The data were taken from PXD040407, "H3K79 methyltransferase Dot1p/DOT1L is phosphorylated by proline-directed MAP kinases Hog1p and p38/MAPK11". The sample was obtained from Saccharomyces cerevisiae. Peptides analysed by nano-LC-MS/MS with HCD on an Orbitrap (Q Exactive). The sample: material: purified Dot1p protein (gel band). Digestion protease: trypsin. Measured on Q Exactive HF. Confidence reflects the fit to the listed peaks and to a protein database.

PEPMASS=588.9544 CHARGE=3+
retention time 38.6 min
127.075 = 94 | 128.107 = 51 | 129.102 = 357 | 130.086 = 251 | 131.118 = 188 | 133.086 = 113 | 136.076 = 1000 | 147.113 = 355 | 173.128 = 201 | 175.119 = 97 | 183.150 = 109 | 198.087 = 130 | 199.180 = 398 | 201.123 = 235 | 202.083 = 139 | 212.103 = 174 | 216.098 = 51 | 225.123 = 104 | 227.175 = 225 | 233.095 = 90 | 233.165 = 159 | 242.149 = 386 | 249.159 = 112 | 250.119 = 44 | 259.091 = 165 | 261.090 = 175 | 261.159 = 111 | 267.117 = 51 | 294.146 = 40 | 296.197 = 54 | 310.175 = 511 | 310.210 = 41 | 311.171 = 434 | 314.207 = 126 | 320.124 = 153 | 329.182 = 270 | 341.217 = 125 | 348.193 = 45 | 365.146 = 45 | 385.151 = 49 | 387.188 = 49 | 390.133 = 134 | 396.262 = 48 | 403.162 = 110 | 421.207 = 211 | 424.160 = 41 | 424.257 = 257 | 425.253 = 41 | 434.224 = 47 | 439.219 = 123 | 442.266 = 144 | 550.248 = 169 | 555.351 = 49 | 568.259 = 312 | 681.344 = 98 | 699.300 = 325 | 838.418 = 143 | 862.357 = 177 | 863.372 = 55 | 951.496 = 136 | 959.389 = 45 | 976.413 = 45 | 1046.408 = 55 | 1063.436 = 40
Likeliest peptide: LQSILFSNYMEEYK, 0.99
Formula: C81H121N17O25S
Theoretical neutral mass: 1763.8440 Da
Intensity explained: 79%
Protein: Histone-lysine N-methyltransferase, H3 lysine-79 specific (DOT1, Q04089)
Position in protein: 239-252
Species: Saccharomyces cerevisiae
Ions assigned:
127.075 = 94 n/a | 128.107 = 51 n/a | 129.102 = 357 y1-H2O | 130.086 = 251 y1-NH3 | 131.118 = 188 n/a | 133.086 = 113 n/a | 136.076 = 1000 immonium Y | 147.113 = 355 y1 | 173.128 = 201 SI-CO internal | 175.119 = 97 n/a | 183.150 = 109 n/a | 198.087 = 130 QS-H2O internal | 199.180 = 398 IL-CO internal | 201.123 = 235 SI internal | 202.083 = 139 SN internal | 212.103 = 174 n/a | 216.098 = 51 QS internal | 225.123 = 104 b2-NH3 | 227.175 = 225 IL internal | 233.095 = 90 ME-CO internal | 233.165 = 159 LF-CO internal | 242.149 = 386 b2 | 249.159 = 112 n/a | 250.119 = 44 n/a | 259.091 = 165 EE internal | 261.090 = 175 ME internal | 261.159 = 111 LF internal | 267.117 = 51 n/a | 294.146 = 40 n/a | 296.197 = 54 SIL-H2O internal | 310.175 = 511 y2 | 310.210 = 41 n/a | 311.171 = 434 b3-H2O | 314.207 = 126 SIL internal | 320.124 = 153 n/a | 329.182 = 270 b3 | 341.217 = 125 n/a | 348.193 = 45 LFS internal | 365.146 = 45 SNY internal | 385.151 = 49 n/a | 387.188 = 49 n/a | 390.133 = 134 MEE internal | 396.262 = 48 n/a | 403.162 = 110 n/a | 421.207 = 211 y3-H2O | 424.160 = 41 n/a | 424.257 = 257 b4-H2O | 425.253 = 41 n/a | 434.224 = 47 n/a | 439.219 = 123 y3 | 442.266 = 144 b4 | 550.248 = 169 y4-H2O | 555.351 = 49 b5 | 568.259 = 312 y4 | 681.344 = 98 n/a | 699.300 = 325 y5 | 838.418 = 143 n/a | 862.357 = 177 y6 | 863.372 = 55 n/a | 951.496 = 136 n/a | 959.389 = 45 y7-NH3 | 976.413 = 45 y7 | 1046.408 = 55 y8-NH3 | 1063.436 = 40 y8